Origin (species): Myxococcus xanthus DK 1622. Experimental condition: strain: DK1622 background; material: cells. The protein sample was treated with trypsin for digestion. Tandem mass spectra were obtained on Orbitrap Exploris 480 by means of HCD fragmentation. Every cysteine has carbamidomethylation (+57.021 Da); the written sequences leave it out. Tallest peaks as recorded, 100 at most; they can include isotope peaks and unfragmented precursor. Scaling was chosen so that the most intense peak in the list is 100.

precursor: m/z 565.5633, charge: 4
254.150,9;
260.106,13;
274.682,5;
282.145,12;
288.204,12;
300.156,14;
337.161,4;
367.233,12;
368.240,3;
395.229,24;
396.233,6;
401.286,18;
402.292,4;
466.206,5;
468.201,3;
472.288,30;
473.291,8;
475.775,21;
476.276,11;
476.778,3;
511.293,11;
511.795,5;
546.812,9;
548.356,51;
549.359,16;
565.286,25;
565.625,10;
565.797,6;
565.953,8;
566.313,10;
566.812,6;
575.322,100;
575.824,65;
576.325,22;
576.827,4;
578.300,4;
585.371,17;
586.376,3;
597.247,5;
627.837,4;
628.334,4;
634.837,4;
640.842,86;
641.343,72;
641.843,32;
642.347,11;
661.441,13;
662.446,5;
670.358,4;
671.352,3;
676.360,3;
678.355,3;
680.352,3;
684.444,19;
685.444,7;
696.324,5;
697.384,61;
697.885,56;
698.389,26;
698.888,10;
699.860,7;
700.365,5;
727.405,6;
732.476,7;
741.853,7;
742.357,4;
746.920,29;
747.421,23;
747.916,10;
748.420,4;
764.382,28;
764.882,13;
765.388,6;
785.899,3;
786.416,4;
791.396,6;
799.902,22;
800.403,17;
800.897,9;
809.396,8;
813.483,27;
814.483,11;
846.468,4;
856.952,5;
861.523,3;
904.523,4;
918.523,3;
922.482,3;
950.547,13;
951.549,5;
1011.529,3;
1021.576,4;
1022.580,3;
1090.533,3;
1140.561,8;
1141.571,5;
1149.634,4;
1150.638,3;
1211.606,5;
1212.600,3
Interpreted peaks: 288.204: y2+ +LR | 401.286: y3+ +I | 548.356: y4+ +F | 274.682: y4++ | 661.441: y5+ +L | 732.476: y6+ +A | 861.523: y7+ +E | 260.106: b2+ +MQ | 578.300: b10++ | 627.837: b11++ +V | 671.352: b12++ +S | 699.860: b13++ +G | 764.382: b14++ +E | 799.902: b15++ +A | 922.482: b8-NH3+ | 791.396: b15-NH3++ | 402.292: y3+ isotope | 549.359: y4+ isotope | 628.334: b11++ isotope | 662.446: y5+ isotope | 700.365: b13++ isotope | 764.882: b14++ isotope | 765.388: b14++ 2nd isotope | 800.403: b15++ isotope
Top candidate: MQKPALNRDTVSGEALFILR - secure, 99%
Formula: C99H167N29O29S
Calculated mass: 2258.2205 Da
Species: Myxococcus xanthus
Precursor neutral mass: 2258.224 Da
Another precursor seems to contribute: EAVLMGAAHEVLPLSR/3 at m/z 564.97, with 300.156: b3+ | 472.288: y4+ | 585.371: y5+ | 684.444: y6+ | 813.483: y7+ | 950.547: y8+ | 1021.576: y9+ | 1149.634: y11+